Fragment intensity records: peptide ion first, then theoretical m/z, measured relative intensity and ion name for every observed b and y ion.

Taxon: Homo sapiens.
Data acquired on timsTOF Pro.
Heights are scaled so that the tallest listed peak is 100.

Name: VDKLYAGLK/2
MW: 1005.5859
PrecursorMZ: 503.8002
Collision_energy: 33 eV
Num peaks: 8
343.1976 85 b(3)
388.2554 24 y(4)
456.2816 49 b(4)
551.3188 100 y(5)
664.4028 51 y(6)
690.3821 44 b(6)
792.4978 46 y(7)
907.5247 43 y(8)

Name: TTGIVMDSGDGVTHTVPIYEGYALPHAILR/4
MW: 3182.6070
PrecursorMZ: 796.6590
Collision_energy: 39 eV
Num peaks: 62
203.1026 4 b(2)
260.1241 18 b(3)
288.2030 4 y(2)
305.1952 10 y(5)++
353.7216 25 y(6)++
373.2082 18 b(4)
401.2871 6 y(3)
410.2636 10 y(7)++
445.7822 3 y(8)++
472.2766 9 b(5)
472.3242 10 y(4)
527.3138 7 y(9)++
555.8246 10 y(10)++
603.3171 1 b(6)
609.3831 13 y(5)
620.3458 14 y(11)++
686.3141 2 b(14)++
701.8775 12 y(12)++
706.4359 100 y(6)
718.3440 3 b(7)
736.8380 6 b(15)++
758.4196 2 y(13)++
786.3721 2 b(16)++
805.3760 4 b(8)
806.9459 17 y(14)++
819.5200 25 y(7)
834.8985 3 b(17)++
856.4802 4 y(15)++
862.3975 2 b(9)
890.5571 15 y(8)
891.4406 2 b(18)++
907.0040 5 y(16)++
972.9722 3 b(19)++
975.5334 9 y(17)++
977.4244 3 b(10)
1026.0573 4 y(18)++
1034.4459 1 b(11)
1037.4935 3 b(20)++
1053.6204 8 y(9)
1066.0043 2 b(21)++
1075.5914 2 y(19)++
1104.1022 2 y(20)++
1110.6418 16 y(10)
1133.5143 2 b(12)
1147.5359 2 b(22)++
1161.6157 3 y(21)++
1190.1265 3 y(22)++
1233.6425 2 y(23)++
1234.5620 2 b(13)
1239.6844 3 y(11)
1291.1559 3 y(24)++
1356.6523 2 b(26)++
1356.6761 6 y(25)++
1371.6208 2 b(14)
1402.7478 2 y(12)
1406.2103 2 y(26)++
1448.7129 1 b(28)++
1462.7524 1 y(27)++
1472.6686 1 b(15)
1515.8318 2 y(13)
1571.7371 1 b(16)
1612.8846 2 y(14)

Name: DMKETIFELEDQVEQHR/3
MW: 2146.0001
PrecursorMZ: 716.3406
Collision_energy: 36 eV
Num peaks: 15
433.2098 40 b(7)++
440.2365 34 y(3)
554.2732 89 b(9)++
569.2791 34 y(4)
605.2599 54 b(5)
641.8047 100 y(10)++
668.3475 49 y(5)
718.3440 23 b(6)
796.4060 34 y(6)
865.4124 8 b(7)
886.9261 24 y(14)++
911.4330 47 y(7)
1040.4756 20 y(8)
1107.5391 23 b(9)
1153.5596 24 y(9)

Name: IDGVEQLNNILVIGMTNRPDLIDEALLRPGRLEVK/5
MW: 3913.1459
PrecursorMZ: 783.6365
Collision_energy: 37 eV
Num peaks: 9
385.2082 63 b(4)
642.3093 86 b(6)
644.4090 60 y(5)
690.9197 100 y(12)++
755.3934 18 b(7)
869.4363 9 b(8)
983.4792 46 b(9)
1067.6683 25 y(9)
1096.5634 75 b(10)

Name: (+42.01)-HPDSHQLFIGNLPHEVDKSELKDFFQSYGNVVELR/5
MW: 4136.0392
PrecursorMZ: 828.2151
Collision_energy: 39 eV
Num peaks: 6
516.3140 61 y(4)
729.4254 76 y(6)
786.4468 94 y(7)
1097.5375 100 b(19)++
1162.0587 97 b(20)++
1218.6007 78 b(21)++

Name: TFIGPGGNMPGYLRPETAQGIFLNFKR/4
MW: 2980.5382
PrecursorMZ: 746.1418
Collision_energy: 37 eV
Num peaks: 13
249.1234 100 b(2)
362.2074 54 b(3)
564.3253 40 y(4)
677.4093 81 y(5)
744.3675 67 b(8)
824.4777 41 y(6)
1005.5496 53 y(17)++
1029.4822 60 b(11)
1054.0760 86 y(18)++
1119.5962 42 y(19)++
1122.6418 21 y(9)
1205.1284 63 y(21)++
1233.6392 16 y(22)++

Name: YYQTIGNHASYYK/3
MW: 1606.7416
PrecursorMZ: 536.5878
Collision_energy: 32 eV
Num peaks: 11
310.1761 96 y(2)
470.2196 100 y(8)++
473.2395 43 y(3)
526.7616 98 y(9)++
560.2715 33 y(4)
577.2855 69 y(10)++
631.3086 36 y(5)
768.3675 57 y(6)
939.4319 75 y(8)
1052.5160 38 y(9)
1153.5636 7 y(10)

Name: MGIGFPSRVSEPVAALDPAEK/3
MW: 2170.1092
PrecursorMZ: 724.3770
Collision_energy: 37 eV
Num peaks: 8
473.2524 80 b(9)++
603.2960 57 b(6)
679.3503 68 b(13)++
741.4016 76 y(14)++
784.9175 82 y(15)++
913.4989 46 y(9)
1020.5416 100 y(20)++
1665.8806 30 y(16)

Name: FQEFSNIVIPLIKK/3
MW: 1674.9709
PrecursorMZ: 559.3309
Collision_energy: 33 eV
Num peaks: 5
276.1343 47 b(2)
388.2918 44 y(3)
552.2453 47 b(4)
598.4286 58 y(5)
711.5127 100 y(6)

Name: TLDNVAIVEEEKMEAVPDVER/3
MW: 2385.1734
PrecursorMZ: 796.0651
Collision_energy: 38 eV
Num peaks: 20
215.1390 68 b(2)
330.1660 80 b(3)
543.2773 85 b(5)
614.3144 58 b(6)
615.3097 44 y(5)
651.8215 87 y(11)++
671.3484 50 b(12)++
714.3781 65 y(6)
716.3428 90 y(12)++
727.3985 73 b(7)
780.8641 44 y(13)++
785.4152 44 y(7)
830.3984 55 y(14)++
886.4427 30 b(16)++
914.4578 40 y(8)
922.4589 70 y(16)++
971.9932 100 y(17)++
1029.0146 98 y(18)++
1045.4983 21 y(9)
1086.5281 40 y(19)++

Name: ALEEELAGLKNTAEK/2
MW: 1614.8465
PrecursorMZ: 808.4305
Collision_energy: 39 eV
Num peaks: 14
314.1711 100 b(3)
443.2137 81 b(4)
448.2402 58 y(4)
562.2831 54 y(5)
572.2562 49 b(5)
685.3403 81 b(6)
690.3781 54 y(6)
803.4622 20 y(7)
813.3989 43 b(8)
860.4836 78 y(8)
926.4829 29 b(9)
931.5208 52 y(9)
1044.6047 45 y(10)
1173.6473 27 y(11)

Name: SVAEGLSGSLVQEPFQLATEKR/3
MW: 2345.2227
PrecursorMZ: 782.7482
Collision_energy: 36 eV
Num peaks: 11
258.1448 81 b(3)
673.8568 100 y(11)++
717.4254 69 y(6)
723.3910 96 y(12)++
851.9598 100 y(15)++
895.4758 89 y(16)++
952.0178 77 y(17)++
980.5286 90 y(18)++
1045.0498 66 y(19)++
1080.5684 97 y(20)++
1218.6477 10 y(10)

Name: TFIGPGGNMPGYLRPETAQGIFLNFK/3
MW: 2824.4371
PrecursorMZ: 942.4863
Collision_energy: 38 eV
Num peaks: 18
249.1234 64 b(2)
362.2074 58 b(3)
408.2242 79 y(3)
419.2289 88 b(4)
630.3246 23 b(7)
731.3690 100 b(14)++
744.3675 91 b(8)
817.4567 77 y(14)++
875.4080 37 b(9)
972.4608 24 b(10)
976.0255 62 y(17)++
1041.5457 79 y(18)++
1098.5671 59 y(19)++
1127.0779 8 y(20)++
1155.5886 67 y(21)++
1204.1150 45 y(22)++
1232.6257 81 y(23)++
1364.7208 38 y(12)

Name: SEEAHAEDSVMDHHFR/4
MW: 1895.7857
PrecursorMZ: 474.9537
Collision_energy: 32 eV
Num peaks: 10
322.1874 45 y(2)
421.6899 75 y(6)++
459.2463 89 y(3)
554.2205 54 b(5)
596.3052 75 y(4)
672.2935 75 y(11)++
711.3322 58 y(5)
842.3726 100 y(6)
869.3271 58 b(8)
1143.5000 18 y(9)